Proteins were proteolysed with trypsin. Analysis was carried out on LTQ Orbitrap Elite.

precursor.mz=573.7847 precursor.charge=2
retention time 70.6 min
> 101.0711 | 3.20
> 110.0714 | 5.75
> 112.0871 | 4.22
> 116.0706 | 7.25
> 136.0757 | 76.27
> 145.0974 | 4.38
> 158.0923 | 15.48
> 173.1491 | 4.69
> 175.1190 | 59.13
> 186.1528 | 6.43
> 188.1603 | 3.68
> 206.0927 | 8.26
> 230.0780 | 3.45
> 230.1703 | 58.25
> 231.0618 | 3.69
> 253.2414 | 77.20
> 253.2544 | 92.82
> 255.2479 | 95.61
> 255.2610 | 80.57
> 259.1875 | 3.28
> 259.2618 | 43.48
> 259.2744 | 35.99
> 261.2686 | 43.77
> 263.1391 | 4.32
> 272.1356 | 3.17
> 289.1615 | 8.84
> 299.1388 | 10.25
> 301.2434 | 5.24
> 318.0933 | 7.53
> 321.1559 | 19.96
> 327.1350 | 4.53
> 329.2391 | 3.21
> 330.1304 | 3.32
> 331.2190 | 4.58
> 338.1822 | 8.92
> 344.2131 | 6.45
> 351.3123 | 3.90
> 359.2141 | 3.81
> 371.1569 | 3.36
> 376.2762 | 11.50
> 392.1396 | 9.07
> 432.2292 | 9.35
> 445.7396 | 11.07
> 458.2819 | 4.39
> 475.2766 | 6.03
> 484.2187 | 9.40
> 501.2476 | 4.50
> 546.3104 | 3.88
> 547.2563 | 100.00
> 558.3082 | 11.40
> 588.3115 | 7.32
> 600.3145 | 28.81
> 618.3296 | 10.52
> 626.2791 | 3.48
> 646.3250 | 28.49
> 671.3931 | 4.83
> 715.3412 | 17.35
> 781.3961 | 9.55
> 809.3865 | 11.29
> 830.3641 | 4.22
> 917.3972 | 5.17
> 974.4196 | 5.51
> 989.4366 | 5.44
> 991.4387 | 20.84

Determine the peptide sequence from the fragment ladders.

The neutral mass calculated from the precursor m/z 573.7847 and charge 2+ is 1145.555 Da.

Start at 19.018 (water plus a proton) and follow the y series from the C-terminus:
y1 175.1190: +156.1012 = R
y2 338.1822: +163.0632 = Y
y3 501.2476: +163.0654 = Y
y4 600.3145: +99.0669 = V
y5 715.3412: +115.0267 = D
y6 830.3641: +115.0229 = D
Last y ion to MH+: 316.20 = S with the terminal +229.16

The b ions, taken from the N-terminus, build up from a proton (1.007):
b2 432.2292: +431.2219 = a gap, perhaps A + M, or D + S, after taking off the terminal +229.16
b3 547.2563: +115.0271 = D
b4 646.3250: +99.0687 = V
b5 809.3865: +163.0615 = Y
(MH+ - H2O) less the final b ion: 319.17 = a gap, perhaps R + Y

Match: (+229.16)-SDDVYYR, calculated mass 1145.556 Da.

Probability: 0.99
Identified fragments: imm R-NH3 (112.0871); imm Y (136.0757); y1-NH3 (158.0923); y1 (175.1190); tag ion (230.1703); y2-NH3 (321.1559); int. DDV (330.1304); y2 (338.1822); b2 (432.2292); y3-NH3 (484.2187); y3 (501.2476); b3 (547.2563); y4 (600.3145); a4 (618.3296); b4 (646.3250); y5 (715.3412); a5 (781.3961); b5 (809.3865); y6 (830.3641)